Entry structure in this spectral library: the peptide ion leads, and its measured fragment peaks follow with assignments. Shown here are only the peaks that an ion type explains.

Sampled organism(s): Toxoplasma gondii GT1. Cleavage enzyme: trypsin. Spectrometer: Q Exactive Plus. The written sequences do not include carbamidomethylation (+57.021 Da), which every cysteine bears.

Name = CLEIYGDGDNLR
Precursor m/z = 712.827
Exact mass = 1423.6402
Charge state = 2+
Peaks
133.0428/95 [a1]
136.0755/102 [imm. Y]
175.1190/114 [y1]
215.1384/73 [int. LE-CO]
243.1339/37 [int. LE]
246.1266/999 [a2]
274.1215/521 [b2]
288.2019/29 [y2]
375.1672/40 [a3]
385.1530/64 [b3-H2O]
402.2449/240 [y3]
403.1639/890 [b3]
516.2447/34 [b4]
574.2935/357 [y5]
689.3140/95 [y6]
746.3412/488 [y7]
909.4030/787 [y8]
1022.4879/335 [y9]
1133.5178/119 [y10-H2O]
1151.5293/372 [y10]
//
Estimated probability: 99%

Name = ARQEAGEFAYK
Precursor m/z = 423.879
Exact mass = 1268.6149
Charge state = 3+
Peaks
101.0710/129 [imm. Q]
102.0552/511 [imm. E]
120.0809/462 [imm. F]
129.1022/999 [y1-H2O]
130.0861/249 [y1-NH3]
136.0755/557 [imm. Y]
147.1125/522 [y1]
211.1191/122 [b2-NH3]
264.6468/143 [y4^2]
310.1754/338 [y2]
356.2032/173 [b3]
381.2127/184 [y3]
457.2508/139 [a4]
485.2454/490 [b4]
528.2828/290 [y4]
556.2852/107 [b5]
613.3051/162 [b6]
714.3436/260 [y6]
//
Estimated probability: 99%